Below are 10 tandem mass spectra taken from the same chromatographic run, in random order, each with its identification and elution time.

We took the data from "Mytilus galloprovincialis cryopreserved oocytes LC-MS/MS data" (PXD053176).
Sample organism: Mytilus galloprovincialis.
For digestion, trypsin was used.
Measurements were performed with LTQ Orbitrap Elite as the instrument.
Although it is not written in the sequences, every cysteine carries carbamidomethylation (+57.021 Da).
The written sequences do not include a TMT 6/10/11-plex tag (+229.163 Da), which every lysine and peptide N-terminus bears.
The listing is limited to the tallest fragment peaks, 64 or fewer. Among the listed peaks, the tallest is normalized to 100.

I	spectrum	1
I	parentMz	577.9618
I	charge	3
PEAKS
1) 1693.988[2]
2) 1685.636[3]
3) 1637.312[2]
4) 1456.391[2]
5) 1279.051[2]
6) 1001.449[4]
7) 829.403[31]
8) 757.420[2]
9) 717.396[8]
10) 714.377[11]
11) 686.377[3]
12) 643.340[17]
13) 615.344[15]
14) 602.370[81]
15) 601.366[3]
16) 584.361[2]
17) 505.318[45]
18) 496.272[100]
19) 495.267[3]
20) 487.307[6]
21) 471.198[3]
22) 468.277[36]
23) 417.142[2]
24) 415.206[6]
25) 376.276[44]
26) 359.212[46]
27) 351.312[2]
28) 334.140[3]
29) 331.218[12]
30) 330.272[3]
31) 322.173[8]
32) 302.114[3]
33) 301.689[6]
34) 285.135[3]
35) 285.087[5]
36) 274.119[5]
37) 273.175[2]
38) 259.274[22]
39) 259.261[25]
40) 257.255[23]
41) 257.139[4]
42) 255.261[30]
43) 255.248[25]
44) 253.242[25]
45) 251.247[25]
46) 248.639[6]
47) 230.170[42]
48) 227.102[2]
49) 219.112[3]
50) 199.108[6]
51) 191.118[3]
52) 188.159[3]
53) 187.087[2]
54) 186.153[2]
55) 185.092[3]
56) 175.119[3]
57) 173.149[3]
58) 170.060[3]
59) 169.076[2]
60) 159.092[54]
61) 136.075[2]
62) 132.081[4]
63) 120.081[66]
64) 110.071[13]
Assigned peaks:
376.276	y(1) +K
505.318	y(2) +E
602.370	y(3) +P
301.689	y(3)^2
717.396	y(4) +D
359.212	b(1) +E
496.272	b(2) +H
248.639	b(2)^2
643.340	b(3) +F
322.173	b(3)^2
714.377	b(4) +A
829.403	b(5) +D
415.206	b(5)^2
487.307	y(2)-H2O
584.361	y(3)-H2O
331.218	a(1)
468.277	a(2)
615.344	a(3)
686.377	a(4)
191.118	internal FA-CO
199.108	internal PE-CO
219.112	internal FA
227.102	internal PE
257.139	internal HF-CO
274.119	internal DW-CO
285.135	internal HF
302.114	internal DW
334.140	internal FAD
417.142	internal DWD
471.198	internal HFAD
110.071	immonium H
120.081	immonium F
159.092	immonium W
230.170	tag ion
Peptide: EHFADWDPEK - 99%
tR = 103.6 min

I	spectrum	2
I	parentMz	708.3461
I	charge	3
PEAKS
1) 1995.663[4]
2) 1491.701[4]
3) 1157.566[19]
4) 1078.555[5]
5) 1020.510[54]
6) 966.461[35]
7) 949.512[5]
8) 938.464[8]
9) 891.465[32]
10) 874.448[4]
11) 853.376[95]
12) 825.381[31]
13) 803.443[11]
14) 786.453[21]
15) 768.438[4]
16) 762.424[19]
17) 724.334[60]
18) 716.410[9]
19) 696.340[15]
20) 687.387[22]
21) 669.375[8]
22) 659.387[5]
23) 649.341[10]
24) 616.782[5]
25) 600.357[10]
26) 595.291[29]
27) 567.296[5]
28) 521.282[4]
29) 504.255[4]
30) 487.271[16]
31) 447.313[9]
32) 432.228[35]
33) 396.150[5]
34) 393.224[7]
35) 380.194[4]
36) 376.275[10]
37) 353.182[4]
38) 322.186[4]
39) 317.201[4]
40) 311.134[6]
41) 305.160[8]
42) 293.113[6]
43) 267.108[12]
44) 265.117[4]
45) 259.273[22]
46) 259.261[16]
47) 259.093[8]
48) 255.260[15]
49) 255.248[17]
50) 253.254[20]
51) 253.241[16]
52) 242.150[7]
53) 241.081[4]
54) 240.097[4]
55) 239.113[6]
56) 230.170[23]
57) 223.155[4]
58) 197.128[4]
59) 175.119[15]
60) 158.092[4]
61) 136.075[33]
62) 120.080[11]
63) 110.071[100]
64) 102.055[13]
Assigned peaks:
175.119	y(1) +R
322.186	y(2) +F
393.224	y(3) +A
521.282	y(4) +Q
649.341	y(5) +Q
762.424	y(6) +L
891.465	y(7) +E
1020.510	y(8) +E
1157.566	y(9) +H
317.201	b(1) +S
432.228	b(2) +D
595.291	b(3) +Y
724.334	b(4) +E
853.376	b(5) +E
966.461	b(6) +L
616.782	b(8)^2 +HE
158.092	y(1)-NH3
305.160	y(2)-NH3
504.255	y(4)-NH3
874.448	y(7)-NH3
567.296	a(3)
696.340	a(4)
825.381	a(5)
938.464	a(6)
239.113	internal HE-CO
241.081	internal EE-H2O
242.150	internal LQ
259.093	internal EE
265.117	internal YE-CO
267.108	internal HE
293.113	internal YE
380.194	internal ELH
396.150	internal HEE
102.055	immonium E
110.071	immonium H
120.080	immonium F
136.075	immonium Y
230.170	tag ion
Peptide: SDYEELHEELQQAFR - 99%
tR = 136.1 min

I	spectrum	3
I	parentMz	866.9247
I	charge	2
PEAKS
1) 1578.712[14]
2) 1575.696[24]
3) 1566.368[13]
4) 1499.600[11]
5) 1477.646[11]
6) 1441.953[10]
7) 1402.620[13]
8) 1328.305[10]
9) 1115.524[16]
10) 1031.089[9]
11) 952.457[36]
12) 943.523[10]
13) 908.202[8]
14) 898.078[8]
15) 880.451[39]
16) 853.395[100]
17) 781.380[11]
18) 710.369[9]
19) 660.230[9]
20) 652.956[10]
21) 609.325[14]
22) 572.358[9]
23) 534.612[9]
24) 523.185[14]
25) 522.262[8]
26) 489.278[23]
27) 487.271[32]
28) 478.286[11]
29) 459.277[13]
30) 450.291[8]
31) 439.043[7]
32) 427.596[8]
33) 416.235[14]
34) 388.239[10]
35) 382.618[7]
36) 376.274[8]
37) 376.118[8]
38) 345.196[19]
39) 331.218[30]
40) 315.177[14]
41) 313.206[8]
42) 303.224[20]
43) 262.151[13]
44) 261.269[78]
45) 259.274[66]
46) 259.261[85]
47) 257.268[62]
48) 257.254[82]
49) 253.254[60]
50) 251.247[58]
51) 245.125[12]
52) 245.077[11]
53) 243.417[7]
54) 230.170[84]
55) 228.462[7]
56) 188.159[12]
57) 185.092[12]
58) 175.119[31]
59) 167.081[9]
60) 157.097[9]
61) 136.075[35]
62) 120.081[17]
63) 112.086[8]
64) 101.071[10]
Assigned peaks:
175.119	y(1) +R
262.151	y(2) +S
489.278	y(4) +VQ
781.380	y(6) +YE
880.451	y(7) +V
1402.620	y(11)
331.218	b(1) +T
478.286	b(2) +F
609.325	b(3) +M
853.395	b(5) +ED
952.457	b(6) +V
1115.524	b(7) +Y
245.125	y(2)-NH3
303.224	a(1)
450.291	a(2)
376.118	internal MED
523.185	internal FMED
101.071	immonium Q
112.086	immonium R-NH3
120.081	immonium F
136.075	immonium Y
230.170	tag ion
Peptide: TFMEDVYEVQSR - 99%
tR = 130.8 min

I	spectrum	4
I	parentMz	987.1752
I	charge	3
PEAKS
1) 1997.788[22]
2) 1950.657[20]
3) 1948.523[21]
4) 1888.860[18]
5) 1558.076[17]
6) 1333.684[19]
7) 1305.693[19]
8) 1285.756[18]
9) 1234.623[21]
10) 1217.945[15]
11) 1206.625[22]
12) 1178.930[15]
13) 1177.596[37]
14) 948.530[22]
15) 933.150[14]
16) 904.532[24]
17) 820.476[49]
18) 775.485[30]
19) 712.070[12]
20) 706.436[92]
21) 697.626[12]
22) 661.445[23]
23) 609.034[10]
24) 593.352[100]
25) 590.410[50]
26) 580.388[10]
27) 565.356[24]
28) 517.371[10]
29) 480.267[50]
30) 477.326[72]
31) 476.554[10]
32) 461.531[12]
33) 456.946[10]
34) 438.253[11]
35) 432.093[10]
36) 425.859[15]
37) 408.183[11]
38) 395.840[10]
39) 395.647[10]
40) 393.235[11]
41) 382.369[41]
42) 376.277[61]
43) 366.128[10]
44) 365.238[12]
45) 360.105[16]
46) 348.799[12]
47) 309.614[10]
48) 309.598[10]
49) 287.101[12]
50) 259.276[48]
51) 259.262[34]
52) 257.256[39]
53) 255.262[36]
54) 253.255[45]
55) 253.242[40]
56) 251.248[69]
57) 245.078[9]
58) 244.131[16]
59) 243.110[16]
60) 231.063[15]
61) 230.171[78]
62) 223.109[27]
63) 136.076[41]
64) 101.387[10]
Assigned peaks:
376.277	y(1) +K
477.326	y(2) +T
590.410	y(3) +L
661.445	y(4) +A
775.485	y(5) +N
904.532	y(6) +E
393.235	b(1) +Y
480.267	b(2) +S
593.352	b(3) +L
706.436	b(4) +L
820.476	b(5) +N
948.530	b(6) +Q
1177.596	b(8) +ND
1234.623	b(9) +G
1333.684	b(10) +V
365.238	a(1)
565.356	a(3)
231.063	internal DD
243.110	internal NQ
244.131	internal GVS
245.078	internal DE
287.101	internal NDG
360.105	internal DDE
366.128	internal SYD
136.076	immonium Y
230.171	tag ion
Peptide: YSLLNQNDGVSYDDELENALTK - 90%
tR = 168.1 min

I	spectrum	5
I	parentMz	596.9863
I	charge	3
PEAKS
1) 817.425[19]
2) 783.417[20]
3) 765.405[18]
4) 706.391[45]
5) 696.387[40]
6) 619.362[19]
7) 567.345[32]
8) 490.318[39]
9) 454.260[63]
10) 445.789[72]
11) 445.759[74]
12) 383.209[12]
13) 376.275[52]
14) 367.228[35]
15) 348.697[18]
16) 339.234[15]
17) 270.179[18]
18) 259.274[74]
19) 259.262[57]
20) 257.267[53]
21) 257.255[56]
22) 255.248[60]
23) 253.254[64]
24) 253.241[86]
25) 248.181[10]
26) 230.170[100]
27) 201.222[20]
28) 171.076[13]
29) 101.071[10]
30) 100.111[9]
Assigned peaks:
376.275	y(1) +K
490.318	y(2) +N
619.362	y(3) +E
706.391	y(4) +S
367.228	b(1) +H
454.260	b(2) +S
567.345	b(3) +I
696.387	b(4) +E
348.697	b(4)^2
783.417	b(5) +S
817.425	y(5)-NH3
765.405	b(5)-H2O
383.209	b(5)-H2O^2
339.234	a(1)
101.071	immonium Q
230.170	tag ion
Peptide: HSIESTAQSENK - 99%
tR = 54.5 min

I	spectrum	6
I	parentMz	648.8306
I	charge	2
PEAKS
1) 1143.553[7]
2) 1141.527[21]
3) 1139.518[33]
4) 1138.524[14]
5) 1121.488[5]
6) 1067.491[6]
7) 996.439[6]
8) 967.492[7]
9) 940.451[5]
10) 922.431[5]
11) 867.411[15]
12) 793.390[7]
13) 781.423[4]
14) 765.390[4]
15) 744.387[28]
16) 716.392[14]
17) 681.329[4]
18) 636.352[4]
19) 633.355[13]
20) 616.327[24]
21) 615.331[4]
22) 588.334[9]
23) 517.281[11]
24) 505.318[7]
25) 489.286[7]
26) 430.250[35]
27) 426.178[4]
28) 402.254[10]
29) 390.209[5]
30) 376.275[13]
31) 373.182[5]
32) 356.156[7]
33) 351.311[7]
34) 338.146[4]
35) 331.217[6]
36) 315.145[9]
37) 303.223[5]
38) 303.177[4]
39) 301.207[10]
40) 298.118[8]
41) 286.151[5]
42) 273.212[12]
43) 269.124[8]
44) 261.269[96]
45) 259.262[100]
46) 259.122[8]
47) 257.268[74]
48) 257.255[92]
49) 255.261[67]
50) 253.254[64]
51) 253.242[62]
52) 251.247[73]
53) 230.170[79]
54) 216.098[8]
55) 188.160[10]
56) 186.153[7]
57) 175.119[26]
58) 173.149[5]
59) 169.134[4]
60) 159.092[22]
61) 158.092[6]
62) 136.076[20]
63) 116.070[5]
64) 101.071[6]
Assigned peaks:
175.119	y(1) +R
303.177	y(2) +Q
390.209	y(3) +S
681.329	y(5) +QY
867.411	y(6) +W
301.207	b(1) +A
430.250	b(2) +E
616.327	b(3) +W
744.387	b(4) +Q
158.092	y(1)-NH3
286.151	y(2)-NH3
373.182	y(3)-NH3
273.212	a(1)
402.254	a(2)
588.334	a(3)
716.392	a(4)
101.071	immonium Q
136.076	immonium Y
159.092	immonium W
230.170	tag ion
Peptide: AEWQYSQR - 99%
tR = 79.6 min

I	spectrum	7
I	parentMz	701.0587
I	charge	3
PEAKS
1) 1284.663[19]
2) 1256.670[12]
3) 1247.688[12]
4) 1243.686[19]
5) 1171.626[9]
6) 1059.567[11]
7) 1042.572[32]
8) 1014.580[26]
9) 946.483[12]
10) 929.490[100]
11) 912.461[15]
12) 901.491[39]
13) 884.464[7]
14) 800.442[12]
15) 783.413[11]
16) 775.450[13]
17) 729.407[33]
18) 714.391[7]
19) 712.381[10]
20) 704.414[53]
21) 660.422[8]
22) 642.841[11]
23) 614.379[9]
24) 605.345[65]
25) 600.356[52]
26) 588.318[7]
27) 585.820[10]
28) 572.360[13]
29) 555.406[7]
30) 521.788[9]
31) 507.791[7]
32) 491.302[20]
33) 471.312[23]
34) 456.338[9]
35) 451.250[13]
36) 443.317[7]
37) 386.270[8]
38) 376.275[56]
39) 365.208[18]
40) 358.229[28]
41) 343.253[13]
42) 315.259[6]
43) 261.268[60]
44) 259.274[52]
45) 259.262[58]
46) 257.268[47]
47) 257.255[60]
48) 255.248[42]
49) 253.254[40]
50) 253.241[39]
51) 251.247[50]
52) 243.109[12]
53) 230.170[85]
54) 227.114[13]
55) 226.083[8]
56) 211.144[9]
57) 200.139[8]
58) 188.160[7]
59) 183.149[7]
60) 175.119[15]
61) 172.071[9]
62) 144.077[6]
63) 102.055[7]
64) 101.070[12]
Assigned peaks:
376.275	y(1) +K
491.302	y(2) +D
605.345	y(3) +N
704.414	y(4) +V
386.270	b(1) +R
614.379	b(3) +ID
729.407	b(4) +D
365.208	b(4)^2
800.442	b(5) +A
929.490	b(6) +E
1042.572	b(7) +L
521.788	b(7)^2
585.820	b(8)^2 +Q
1284.663	b(9) +N
642.841	b(9)^2
588.318	y(3)-NH3
712.381	b(4)-NH3
783.413	b(5)-NH3
912.461	b(6)-NH3
901.491	a(6)
1014.580	a(7)
101.070	immonium Q
102.055	immonium E
230.170	tag ion
Peptide: RIDDAELQNIVNDK - 99%
tR = 121.7 min

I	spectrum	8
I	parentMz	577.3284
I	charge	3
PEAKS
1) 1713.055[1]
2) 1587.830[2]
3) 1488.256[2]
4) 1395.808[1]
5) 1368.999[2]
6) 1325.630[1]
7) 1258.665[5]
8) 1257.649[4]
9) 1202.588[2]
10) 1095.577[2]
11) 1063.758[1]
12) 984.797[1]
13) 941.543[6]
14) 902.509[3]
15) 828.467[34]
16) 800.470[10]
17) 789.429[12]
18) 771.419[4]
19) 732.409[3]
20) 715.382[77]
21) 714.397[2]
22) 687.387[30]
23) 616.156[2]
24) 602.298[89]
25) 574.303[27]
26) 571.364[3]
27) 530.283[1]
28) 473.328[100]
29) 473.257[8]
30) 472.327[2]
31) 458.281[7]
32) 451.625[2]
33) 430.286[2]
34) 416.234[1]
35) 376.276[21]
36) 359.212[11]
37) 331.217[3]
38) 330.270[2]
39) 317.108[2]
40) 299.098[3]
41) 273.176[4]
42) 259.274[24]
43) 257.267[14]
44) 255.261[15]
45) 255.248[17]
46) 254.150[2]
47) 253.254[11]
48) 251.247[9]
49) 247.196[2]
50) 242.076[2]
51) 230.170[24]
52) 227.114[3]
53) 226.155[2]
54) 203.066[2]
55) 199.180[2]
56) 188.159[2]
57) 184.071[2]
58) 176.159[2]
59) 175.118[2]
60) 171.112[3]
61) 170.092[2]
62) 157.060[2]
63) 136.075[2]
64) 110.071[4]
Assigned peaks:
376.276	y(1) +K
473.328	y(2) +P
732.409	y(5) +GSD
789.429	y(6) +G
902.509	y(7) +L
359.212	b(1) +E
416.234	b(2) +G
473.257	b(3) +G
602.298	b(4) +E
715.382	b(5) +L
828.467	b(6) +L
941.543	b(7) +L
1257.649	b(11)
714.397	y(5)-H2O
771.419	y(6)-H2O
331.217	a(1)
574.303	a(4)
687.387	a(5)
800.470	a(6)
171.112	internal LG
203.066	internal SD
317.108	internal GGSD
230.170	tag ion
Peptide: EGGELLLGGSDPK - 99%
tR = 116.2 min

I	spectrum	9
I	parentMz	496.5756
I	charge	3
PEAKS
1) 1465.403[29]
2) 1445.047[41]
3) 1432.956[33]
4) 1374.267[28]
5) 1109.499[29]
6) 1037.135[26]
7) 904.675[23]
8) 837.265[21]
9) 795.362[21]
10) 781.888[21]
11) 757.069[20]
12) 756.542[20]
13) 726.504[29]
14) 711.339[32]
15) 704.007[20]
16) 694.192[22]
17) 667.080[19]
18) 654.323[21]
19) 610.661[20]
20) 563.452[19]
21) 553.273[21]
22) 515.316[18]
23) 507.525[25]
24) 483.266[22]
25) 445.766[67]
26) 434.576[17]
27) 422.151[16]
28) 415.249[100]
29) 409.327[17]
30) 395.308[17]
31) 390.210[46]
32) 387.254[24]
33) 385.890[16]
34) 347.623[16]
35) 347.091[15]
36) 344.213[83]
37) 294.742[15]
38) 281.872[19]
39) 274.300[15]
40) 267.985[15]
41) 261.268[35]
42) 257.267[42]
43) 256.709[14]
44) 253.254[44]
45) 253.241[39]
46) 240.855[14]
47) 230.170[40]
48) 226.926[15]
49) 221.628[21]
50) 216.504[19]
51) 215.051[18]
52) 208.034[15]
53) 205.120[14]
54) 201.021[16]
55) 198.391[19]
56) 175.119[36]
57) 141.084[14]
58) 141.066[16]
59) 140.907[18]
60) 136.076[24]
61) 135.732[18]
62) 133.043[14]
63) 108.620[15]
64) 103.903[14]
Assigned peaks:
175.119	y(1) +R
390.210	y(3) +SQ
553.273	y(4) +Y
654.323	y(5) +T
711.339	y(6) +G
344.213	b(1) +N
415.249	b(2) +A
387.254	a(2)
136.076	immonium Y
230.170	tag ion
Peptide: NAM(+15.99)QSGTYSQR - 99%
tR = 41.9 min

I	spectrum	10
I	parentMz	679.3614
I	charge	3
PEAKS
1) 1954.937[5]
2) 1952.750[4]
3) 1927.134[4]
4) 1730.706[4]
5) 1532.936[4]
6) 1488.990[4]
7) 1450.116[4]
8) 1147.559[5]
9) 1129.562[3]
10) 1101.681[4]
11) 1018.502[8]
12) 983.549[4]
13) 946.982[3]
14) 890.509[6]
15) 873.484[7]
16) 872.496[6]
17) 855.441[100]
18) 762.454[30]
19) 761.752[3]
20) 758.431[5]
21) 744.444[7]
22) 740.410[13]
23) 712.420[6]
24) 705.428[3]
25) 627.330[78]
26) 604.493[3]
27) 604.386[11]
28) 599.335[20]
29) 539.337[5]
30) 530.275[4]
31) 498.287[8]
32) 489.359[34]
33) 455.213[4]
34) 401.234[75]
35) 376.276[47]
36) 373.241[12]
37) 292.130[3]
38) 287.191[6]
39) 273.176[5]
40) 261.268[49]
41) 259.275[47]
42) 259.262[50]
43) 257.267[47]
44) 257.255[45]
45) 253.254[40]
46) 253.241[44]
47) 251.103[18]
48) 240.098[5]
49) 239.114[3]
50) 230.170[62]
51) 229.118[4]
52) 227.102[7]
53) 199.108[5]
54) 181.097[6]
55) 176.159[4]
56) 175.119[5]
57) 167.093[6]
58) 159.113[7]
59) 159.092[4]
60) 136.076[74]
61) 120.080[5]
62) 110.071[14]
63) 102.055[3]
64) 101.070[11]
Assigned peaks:
376.276	y(1) +K
489.359	y(2) +L
604.386	y(3) +D
705.428	y(4) +T
762.454	y(5) +G
890.509	y(6) +Q
287.191	b(1) +G
401.234	b(2) +N
498.287	b(3) +P
627.330	b(4) +E
740.410	b(5) +I
855.441	b(6) +D
1018.502	b(7) +Y
744.444	y(5)-H2O
872.496	y(6)-H2O
873.484	y(6)-NH3
373.241	a(2)
599.335	a(4)
712.420	a(5)
199.108	internal PE-CO
227.102	internal PE
229.118	internal ID
292.130	internal YQ
455.213	internal PEID
101.070	immonium Q
102.055	immonium E
136.076	immonium Y
230.170	tag ion
Peptide: GNPEIDYQQGTDLK - 99%
tR = 104.1 min